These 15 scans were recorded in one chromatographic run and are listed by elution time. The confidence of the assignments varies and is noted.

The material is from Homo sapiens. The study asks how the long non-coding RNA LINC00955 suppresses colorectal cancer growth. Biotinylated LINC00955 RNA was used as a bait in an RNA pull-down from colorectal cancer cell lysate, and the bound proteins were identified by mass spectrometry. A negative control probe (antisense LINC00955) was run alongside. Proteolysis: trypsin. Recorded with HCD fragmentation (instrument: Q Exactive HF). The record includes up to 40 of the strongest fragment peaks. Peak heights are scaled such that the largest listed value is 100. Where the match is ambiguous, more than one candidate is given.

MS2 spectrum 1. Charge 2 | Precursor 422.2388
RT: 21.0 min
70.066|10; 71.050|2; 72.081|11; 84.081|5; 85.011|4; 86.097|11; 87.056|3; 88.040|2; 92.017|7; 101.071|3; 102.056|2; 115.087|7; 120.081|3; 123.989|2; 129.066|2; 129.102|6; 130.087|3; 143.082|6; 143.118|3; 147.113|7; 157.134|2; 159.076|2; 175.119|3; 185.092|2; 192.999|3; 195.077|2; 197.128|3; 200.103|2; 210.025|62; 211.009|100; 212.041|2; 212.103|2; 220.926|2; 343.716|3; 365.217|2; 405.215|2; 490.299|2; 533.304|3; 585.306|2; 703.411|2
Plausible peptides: {"NPVTNK(+43.01)K": "possible"}
Labelled peaks: 147.113 = y1 | 533.304 = y4 | 365.217 = y6++ | 212.103 = b2 | 129.102 = y1-H2O | 130.087 = y1-NH3 | 195.077 = b2-NH3 | 87.056 = a1 | 70.066 = imm P | 72.081 = imm V | 84.081 = imm K-NH3

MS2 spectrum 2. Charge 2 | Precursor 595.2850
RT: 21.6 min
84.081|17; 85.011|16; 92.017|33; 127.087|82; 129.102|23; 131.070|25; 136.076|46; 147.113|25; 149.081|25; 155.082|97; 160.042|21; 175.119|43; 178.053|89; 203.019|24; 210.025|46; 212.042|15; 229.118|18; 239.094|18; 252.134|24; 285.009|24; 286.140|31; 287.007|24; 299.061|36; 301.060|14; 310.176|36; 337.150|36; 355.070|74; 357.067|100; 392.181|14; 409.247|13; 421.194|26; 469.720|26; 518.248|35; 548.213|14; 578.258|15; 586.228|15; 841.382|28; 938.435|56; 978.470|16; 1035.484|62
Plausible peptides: {"GPPPPPGD(+57.02)ENR": "unlikely", "GPPPPPGDE(+57.02)NR": "unlikely"}
Localization is not certain.
Labelled peaks (first sequence): 175.119 = y1 | 841.382 = y7 | 421.194 = y7++ | 938.435 = y8 | 469.720 = y8++ | 1035.484 = y9 | 518.248 = y9++ | 155.082 = b2 | 252.134 = b3 | 127.087 = a2

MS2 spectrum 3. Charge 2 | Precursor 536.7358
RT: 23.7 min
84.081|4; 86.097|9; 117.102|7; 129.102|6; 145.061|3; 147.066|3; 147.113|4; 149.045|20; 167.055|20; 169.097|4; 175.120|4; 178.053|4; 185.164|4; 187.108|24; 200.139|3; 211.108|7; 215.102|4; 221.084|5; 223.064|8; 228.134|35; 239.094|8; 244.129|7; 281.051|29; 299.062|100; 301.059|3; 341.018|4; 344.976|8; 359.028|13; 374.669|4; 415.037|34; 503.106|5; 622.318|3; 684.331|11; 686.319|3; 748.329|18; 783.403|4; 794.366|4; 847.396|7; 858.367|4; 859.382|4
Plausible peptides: {"DVD(+57.02)GAYM(+15.99)TK": "unlikely"}
Labelled peaks: 147.113 = y1 | 686.319 = y6 | 858.367 = y7 | 215.102 = b2 | 129.102 = y1-H2O | 622.318 = y6-CH4SO | 794.366 = y7-CH4SO | 187.108 = a2 | 84.081 = imm K-NH3

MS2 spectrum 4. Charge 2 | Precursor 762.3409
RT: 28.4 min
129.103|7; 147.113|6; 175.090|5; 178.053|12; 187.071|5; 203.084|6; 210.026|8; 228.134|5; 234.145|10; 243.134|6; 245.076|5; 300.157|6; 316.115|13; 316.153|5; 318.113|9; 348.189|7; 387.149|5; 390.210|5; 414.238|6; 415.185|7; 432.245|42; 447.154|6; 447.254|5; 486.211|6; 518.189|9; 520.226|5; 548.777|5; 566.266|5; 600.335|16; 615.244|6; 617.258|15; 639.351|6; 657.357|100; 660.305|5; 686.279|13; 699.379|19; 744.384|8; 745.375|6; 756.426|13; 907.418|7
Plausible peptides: {"MADEAVC(+47.98)VGPAPTSK": "probable"}
Labelled peaks: 147.113 = y1 | 234.145 = y2 | 432.245 = y4 | 600.335 = y6 | 657.357 = y7 | 756.426 = y8 | 907.418 = y9 | 203.084 = b2 | 318.113 = b3 | 447.154 = b4 | 518.189 = b5 | 617.258 = b6 | 129.103 = y1-H2O | 414.238 = y4-H2O | 639.351 = y7-H2O | 175.090 = a2 | 187.071 = int(AD) | 245.076 = int(DE) | 300.157 = int(EAV) | 316.115 = int(ADE) | 387.149 = int(ADEA) | 415.185 = int(DEAV)

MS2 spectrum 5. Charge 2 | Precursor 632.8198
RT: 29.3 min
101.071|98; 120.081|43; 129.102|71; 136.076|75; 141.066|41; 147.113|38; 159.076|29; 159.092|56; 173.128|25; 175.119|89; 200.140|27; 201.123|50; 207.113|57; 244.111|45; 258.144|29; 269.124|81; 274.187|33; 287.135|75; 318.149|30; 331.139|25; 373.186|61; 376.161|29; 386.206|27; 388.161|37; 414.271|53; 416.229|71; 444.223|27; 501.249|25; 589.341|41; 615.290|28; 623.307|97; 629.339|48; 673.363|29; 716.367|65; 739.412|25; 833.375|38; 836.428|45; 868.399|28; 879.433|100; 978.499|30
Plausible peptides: {"GTQVYSPEK(+43.01)GR": "probable"}
Labelled peaks: 175.119 = y1 | 629.339 = y5 | 716.367 = y6 | 879.433 = y7 | 978.499 = y8 | 159.076 = b2 | 287.135 = b3 | 386.206 = b4 | 141.066 = b2-H2O | 269.124 = b3-H2O | 101.071 = imm Q | 136.076 = imm Y

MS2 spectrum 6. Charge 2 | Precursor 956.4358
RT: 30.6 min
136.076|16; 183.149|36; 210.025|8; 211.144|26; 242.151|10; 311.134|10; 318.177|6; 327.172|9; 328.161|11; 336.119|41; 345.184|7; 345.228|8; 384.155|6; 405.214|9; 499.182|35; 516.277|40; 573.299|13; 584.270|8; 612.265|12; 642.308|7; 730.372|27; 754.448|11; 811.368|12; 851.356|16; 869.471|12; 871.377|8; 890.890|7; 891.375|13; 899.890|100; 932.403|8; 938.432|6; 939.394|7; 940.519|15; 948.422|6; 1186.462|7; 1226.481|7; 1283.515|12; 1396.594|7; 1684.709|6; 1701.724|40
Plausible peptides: {"LPPNTNDEVDED(+57.02)PTGNK": "unlikely", "LPPNTNDEVD(+57.02)EDPTGNK": "unlikely", "LPPNTNDEVDE(+57.02)DPTGNK": "unlikely"}
Localization is not certain.
Labelled peaks (first sequence): 318.177 = y3 | 516.277 = y5 | 932.403 = y8 | 1701.724 = y15 | 851.356 = y15++ | 899.890 = y16++ | 211.144 = b2 | 1396.594 = b12 | 1684.709 = y15-NH3 | 890.890 = y16-H2O++ | 891.375 = y16-NH3++ | 405.214 = b4-NH3 | 183.149 = a2

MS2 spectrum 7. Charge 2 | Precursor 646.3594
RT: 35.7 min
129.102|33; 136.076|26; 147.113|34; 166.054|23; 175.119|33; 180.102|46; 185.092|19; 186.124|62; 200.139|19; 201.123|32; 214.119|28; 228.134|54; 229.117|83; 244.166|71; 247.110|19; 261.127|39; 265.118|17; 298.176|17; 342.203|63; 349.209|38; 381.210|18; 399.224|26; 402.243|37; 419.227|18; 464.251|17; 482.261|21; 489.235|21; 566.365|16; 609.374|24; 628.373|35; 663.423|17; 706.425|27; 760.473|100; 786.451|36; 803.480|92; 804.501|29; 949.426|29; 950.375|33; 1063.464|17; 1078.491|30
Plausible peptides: {"VEIM(+15.99)PPPPK(+43.01)PK": "probable"}
Labelled peaks: 147.113 = y1 | 244.166 = y2 | 609.374 = y5 | 706.425 = y6 | 803.480 = y7 | 402.243 = y7++ | 229.117 = b2 | 342.203 = b3 | 489.235 = b4 | 129.102 = y1-H2O | 786.451 = y7-NH3 | 201.123 = a2

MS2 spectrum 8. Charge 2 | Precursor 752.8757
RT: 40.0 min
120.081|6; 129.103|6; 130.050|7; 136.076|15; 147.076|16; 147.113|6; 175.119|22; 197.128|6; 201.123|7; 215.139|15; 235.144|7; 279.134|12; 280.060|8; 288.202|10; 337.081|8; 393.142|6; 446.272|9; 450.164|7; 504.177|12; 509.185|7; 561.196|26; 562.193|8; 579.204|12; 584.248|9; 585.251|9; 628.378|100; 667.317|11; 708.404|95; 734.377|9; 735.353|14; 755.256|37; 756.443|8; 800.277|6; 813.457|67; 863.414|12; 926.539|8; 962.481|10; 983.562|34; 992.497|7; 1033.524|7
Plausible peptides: {"ELC(+47.98)QGLGQPGSVLR": "probable"}
Labelled peaks: 175.119 = y1 | 288.202 = y2 | 628.378 = y6 | 756.443 = y7 | 813.457 = y8 | 926.539 = y9 | 983.562 = y10 | 579.204 = b5 | 504.177 = b4-H2O | 561.196 = b5-H2O | 215.139 = a2 | 280.060 = int(C(+47.98)Q) | 337.081 = int(C(+47.98)QG) | 393.142 = int(LC(+47.98)Q) | 450.164 = int(LC(+47.98)QG)

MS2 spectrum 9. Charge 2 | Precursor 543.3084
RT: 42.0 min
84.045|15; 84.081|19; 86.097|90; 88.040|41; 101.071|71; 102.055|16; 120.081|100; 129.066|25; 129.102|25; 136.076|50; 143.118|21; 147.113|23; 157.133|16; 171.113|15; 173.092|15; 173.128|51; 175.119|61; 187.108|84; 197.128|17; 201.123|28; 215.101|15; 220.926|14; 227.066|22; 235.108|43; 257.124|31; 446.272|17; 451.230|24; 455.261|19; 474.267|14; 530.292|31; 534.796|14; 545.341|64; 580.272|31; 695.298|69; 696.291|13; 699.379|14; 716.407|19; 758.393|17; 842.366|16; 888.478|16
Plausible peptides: {"GAQLAK(+43.01)DIAR": "probable"}
Labelled peaks: 175.119 = y1 | 474.267 = y4 | 716.407 = y6 | 129.066 = b2 | 257.124 = b3 | 699.379 = y6-NH3 | 101.071 = a2 | 534.796 = precursor-NH3++ | 84.045 = imm Q-NH3 | 86.097 = imm L/I | 88.040 = imm D

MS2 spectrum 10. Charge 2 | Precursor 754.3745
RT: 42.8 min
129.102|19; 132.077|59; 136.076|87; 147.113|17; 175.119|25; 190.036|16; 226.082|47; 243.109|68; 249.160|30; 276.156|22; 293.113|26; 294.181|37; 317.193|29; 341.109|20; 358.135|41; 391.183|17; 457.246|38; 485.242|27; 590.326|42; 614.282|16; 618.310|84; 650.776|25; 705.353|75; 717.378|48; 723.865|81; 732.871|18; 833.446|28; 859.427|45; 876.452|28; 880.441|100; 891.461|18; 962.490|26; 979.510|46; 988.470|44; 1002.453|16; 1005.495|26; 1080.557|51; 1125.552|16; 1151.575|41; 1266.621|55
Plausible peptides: {"EPLYEK(+43.01)DSSVAAR": "probable"}
Labelled peaks: 175.119 = y1 | 317.193 = y3 | 590.326 = y6 | 705.353 = y7 | 876.452 = y8 | 1005.495 = y9 | 859.427 = y8-NH3 | 988.470 = y9-NH3 | 485.242 = b4-H2O | 614.282 = b5-H2O | 136.076 = imm Y

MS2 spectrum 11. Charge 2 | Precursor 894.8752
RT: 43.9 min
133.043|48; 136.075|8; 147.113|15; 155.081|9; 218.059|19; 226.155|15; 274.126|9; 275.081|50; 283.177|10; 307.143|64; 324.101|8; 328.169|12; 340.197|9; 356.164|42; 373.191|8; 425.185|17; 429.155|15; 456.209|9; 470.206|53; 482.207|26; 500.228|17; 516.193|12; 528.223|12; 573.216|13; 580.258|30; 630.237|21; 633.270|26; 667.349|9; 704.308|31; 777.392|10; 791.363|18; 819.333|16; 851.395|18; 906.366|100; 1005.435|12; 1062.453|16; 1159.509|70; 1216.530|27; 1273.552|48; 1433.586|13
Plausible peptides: {"C(+39.99)VIC(+57.02)GGPGVSDAYYC(+57.02)K": "likely"}
Labelled peaks: 147.113 = y1 | 307.143 = y2 | 470.206 = y3 | 633.270 = y4 | 704.308 = y5 | 819.333 = y6 | 906.366 = y7 | 1005.435 = y8 | 1062.453 = y9 | 1159.509 = y10 | 580.258 = y10++ | 1216.530 = y11 | 1273.552 = y12 | 1433.586 = y13 | 356.164 = b3 | 516.193 = b4 | 573.216 = b5 | 630.237 = b6 | 328.169 = a3 | 155.081 = int(GP) | 218.059 = int(C(+57.02)G) | 275.081 = int(C(+57.02)GG) | 324.101 = int(YC(+57.02)) | 373.191 = int(VIC(+57.02)) | 456.209 = int(PGVSD) | 133.043 = imm C(cam) | 136.075 = imm Y

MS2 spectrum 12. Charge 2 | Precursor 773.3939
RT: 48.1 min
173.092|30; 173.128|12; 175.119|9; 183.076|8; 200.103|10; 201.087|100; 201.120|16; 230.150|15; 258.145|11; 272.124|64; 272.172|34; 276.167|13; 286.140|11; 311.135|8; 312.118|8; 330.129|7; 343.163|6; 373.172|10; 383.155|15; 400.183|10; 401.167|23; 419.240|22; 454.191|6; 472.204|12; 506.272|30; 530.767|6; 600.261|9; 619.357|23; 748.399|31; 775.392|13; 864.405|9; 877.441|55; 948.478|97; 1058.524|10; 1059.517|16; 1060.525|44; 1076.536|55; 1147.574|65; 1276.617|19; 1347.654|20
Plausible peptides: {"TVLD(+57.02)PVTGDLSDTR": "unlikely", "(+57.02)-TVLDPVTGDLSDTR": "unlikely"}
Localization is not certain.
Labelled peaks (first sequence): 175.119 = y1 | 276.167 = y2 | 864.405 = y8 | 1060.525 = y10 | 530.767 = y10++ | 201.120 = b2 | 173.128 = a2

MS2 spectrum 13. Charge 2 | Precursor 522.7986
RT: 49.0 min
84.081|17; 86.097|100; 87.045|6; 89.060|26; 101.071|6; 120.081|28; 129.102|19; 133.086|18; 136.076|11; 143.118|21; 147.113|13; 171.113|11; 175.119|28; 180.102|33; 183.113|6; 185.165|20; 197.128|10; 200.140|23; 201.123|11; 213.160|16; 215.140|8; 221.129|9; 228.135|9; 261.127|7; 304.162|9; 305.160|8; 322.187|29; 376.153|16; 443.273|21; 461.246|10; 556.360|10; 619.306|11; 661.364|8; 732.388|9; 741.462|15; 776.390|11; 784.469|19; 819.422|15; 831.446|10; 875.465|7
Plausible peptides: {"LM(+15.99)DLLPK(+43.01)R": "probable"}
Labelled peaks: 175.119 = y1 | 443.273 = y3 | 556.360 = y4 | 784.469 = y6 | 261.127 = b2 | 376.153 = b3 | 197.128 = b2-CH4SO | 86.097 = imm L/I

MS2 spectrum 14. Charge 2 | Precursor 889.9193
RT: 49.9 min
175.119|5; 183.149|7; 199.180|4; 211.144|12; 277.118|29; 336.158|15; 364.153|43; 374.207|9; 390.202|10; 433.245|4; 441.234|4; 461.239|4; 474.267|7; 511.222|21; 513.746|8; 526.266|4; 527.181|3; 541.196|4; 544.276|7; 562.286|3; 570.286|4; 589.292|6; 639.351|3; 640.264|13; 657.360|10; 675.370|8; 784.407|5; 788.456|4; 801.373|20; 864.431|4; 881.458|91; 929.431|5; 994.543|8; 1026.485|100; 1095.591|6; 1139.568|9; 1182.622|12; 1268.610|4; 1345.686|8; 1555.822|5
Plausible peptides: {"C(+47.98)VIFEIPGAPDDEAVR": "probable"}
Labelled peaks: 175.119 = y1 | 474.267 = y4 | 589.292 = y5 | 801.373 = y7 | 929.431 = y9 | 1026.485 = y10 | 513.746 = y10++ | 1139.568 = y11 | 570.286 = y11++ | 1268.610 = y12 | 364.153 = b3 | 511.222 = b4 | 640.264 = b5 | 336.158 = a3 | 183.149 = int(IP-CO) | 211.144 = int(IP) | 277.118 = int(FE) | 390.202 = int(IFE)

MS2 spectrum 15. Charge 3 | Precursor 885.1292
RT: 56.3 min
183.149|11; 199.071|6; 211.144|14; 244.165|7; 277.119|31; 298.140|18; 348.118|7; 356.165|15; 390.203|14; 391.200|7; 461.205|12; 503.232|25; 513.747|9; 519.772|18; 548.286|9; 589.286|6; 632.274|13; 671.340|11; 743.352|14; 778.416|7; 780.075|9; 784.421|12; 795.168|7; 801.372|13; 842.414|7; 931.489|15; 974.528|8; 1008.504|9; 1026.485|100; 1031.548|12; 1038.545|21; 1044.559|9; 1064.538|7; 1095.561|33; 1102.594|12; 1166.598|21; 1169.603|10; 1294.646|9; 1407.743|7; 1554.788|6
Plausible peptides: {"VSEPLLW(+31.99)ELFLQAGPVVNTHM(+15.99)PK": "probable"}
Labelled peaks: 244.165 = y2 | 391.200 = y3 | 743.352 = y6 | 842.414 = y7 | 1038.545 = y9 | 519.772 = y9++ | 1095.561 = y10 | 548.286 = y10++ | 1166.598 = y11 | 1294.646 = y12 | 1407.743 = y13 | 1554.788 = y14 | 1064.538 = y18++ | 1169.603 = y20++ | 780.075 = y20+++ | 778.416 = y7-CH4SO | 1102.594 = y11-CH4SO | 298.140 = b3-H2O | 390.203 = int(ELF) | 461.205 = int(LW(+31.99)E) | 671.340 = int(PLLW(+31.99)E) | 784.421 = int(PLLW(+31.99)EL)